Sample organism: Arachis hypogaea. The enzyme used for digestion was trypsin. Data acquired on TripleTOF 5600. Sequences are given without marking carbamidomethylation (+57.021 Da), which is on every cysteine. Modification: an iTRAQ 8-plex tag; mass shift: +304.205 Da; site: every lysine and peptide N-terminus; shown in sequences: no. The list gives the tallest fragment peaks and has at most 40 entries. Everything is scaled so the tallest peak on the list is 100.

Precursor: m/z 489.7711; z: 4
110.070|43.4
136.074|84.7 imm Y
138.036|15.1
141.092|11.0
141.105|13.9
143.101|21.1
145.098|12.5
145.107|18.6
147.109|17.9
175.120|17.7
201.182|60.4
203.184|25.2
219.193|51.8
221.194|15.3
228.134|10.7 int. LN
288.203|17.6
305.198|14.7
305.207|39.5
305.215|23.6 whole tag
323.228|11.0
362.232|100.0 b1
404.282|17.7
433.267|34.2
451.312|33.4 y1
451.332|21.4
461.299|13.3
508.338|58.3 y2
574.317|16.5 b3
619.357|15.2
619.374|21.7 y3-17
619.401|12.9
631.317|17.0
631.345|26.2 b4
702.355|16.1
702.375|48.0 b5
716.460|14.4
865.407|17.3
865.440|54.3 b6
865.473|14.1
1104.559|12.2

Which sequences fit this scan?
GPN(deam)GAYLNVEQGK 98%

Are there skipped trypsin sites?
The peptide contains none.